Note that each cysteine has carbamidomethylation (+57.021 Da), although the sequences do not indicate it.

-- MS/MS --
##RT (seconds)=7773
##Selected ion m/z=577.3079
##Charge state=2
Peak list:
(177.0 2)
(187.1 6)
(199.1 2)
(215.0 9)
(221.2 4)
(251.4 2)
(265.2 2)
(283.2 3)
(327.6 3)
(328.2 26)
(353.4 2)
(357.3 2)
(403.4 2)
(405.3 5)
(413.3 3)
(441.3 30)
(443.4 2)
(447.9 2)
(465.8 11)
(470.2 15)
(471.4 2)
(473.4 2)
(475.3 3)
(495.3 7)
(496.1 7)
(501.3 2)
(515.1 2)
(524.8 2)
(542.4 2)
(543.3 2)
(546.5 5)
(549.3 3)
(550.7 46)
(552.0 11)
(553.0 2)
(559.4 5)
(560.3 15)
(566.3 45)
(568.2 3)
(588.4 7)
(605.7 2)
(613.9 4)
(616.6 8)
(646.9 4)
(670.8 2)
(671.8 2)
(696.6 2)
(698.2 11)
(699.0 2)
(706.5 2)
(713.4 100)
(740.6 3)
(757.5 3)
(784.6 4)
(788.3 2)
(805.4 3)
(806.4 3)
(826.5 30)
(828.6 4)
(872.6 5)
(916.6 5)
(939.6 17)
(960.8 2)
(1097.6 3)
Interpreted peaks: 566.3 y4+; 713.4 y5+ +F; 826.5 y6+ +L; 939.6 y7+ +L; 470.2 y7++; 215.0 b2+ +DV; 328.2 b3+ +L; 441.3 b4+ +L; 588.4 b5+ +F; 549.3 y4-NH3+; 187.1 a2+; 413.3 a4+; 560.3 a5+
Shortlist:
- DVLLFPYMR (almost certain, 99%)
Modified residues: none
Monoisotopic mass: 1152.6002 Da
Neutral mass: 1152.601 Da

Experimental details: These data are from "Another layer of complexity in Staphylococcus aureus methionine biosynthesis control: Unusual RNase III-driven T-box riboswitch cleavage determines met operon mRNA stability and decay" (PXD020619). The sample material stems from Staphylococcus aureus subsp. aureus str. Newman. Proteins were proteolysed with trypsin. Dissociation method: CID. Expect fragment mass errors of up to 0.5 m/z.